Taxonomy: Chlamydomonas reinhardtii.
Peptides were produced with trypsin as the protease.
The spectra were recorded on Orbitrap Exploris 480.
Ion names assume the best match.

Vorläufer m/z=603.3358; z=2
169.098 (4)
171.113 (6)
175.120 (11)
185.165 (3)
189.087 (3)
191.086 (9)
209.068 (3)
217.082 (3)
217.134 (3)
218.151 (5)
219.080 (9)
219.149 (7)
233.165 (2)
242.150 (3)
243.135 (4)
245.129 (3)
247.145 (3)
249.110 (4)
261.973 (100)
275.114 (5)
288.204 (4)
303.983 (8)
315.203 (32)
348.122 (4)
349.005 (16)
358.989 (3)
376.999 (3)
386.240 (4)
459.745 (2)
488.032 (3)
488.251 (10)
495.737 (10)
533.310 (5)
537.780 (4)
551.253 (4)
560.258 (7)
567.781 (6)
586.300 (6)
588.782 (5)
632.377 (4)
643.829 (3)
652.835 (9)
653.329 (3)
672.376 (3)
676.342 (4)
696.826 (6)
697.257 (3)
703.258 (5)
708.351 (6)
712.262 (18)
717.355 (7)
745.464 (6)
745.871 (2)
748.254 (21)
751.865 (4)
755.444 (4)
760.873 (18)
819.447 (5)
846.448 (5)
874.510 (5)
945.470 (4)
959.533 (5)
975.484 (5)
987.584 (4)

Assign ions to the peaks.
218.151 y2, 315.203 y3, 386.240 y4, 533.310 y5, 632.377 y6, 745.464 y7, 874.510 y8, 987.584 y9, 219.080 b2, 191.086 a2

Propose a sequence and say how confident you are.
SMLELVFAPAK
Chance of being right: 99%